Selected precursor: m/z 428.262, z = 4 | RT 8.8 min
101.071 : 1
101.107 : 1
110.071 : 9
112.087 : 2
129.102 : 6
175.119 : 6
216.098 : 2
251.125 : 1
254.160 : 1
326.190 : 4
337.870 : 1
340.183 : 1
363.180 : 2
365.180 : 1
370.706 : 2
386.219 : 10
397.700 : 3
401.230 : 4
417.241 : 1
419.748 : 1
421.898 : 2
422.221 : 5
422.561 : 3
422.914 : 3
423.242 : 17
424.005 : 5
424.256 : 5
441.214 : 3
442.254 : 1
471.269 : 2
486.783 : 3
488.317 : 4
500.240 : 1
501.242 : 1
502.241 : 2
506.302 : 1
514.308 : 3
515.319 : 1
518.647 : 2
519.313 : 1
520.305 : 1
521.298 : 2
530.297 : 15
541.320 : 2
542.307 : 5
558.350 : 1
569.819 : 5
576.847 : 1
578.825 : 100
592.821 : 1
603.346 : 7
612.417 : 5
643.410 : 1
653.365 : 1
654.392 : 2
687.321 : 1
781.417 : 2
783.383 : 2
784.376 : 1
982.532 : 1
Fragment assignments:
ion	m/z
imm(Q)	101.071
imm(K)	101.107
imm(R-NH3)	112.087
y1	175.119
y10+++	386.219
precursor-NH3++++	424.005
precursor-NH3++++ isotope	424.256
y3-NH3	442.254
y8++	486.783
y13+++	518.647
b9++	520.305
y9-H2O++	521.298
y9++	530.297
y4-NH3	541.320
y4	558.350
y10-H2O++	569.819
b10++	576.847
y10++	578.825
Assignment: RLRKPSDSVIVQRR [high, 99%]
Modified residues: none | Formula: C72H132N28O20 | Monoisotopic mass: 1709.0173 Da | Share of listed intensity explained: 58% | Backbone bonds with an ion: 7 of 13 | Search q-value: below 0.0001 | From protein: Large ribosomal subunit protein uL2 (rplB, B2UMT7) | Residues the ladder does not order: L2-K4, D7-V9, V11-R13
Looks chimeric with: VRSQAHDSILR/3 at m/z 427.91, with b4 471.269, y4 488.317, b5 542.307, y5 603.346

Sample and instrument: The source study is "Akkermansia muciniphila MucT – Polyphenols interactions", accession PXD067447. organism=Akkermansia muciniphila ATCC BAA-835. Recorded for this sample: strain: MucT (ATCC BAA-835); material: cells; medium: basal medium; treatment: vehicle control; time: 12 h. The peptides come from proteins digested with trypsin. The instrument in this experiment was Orbitrap Exploris 480; ions were fragmented by HCD.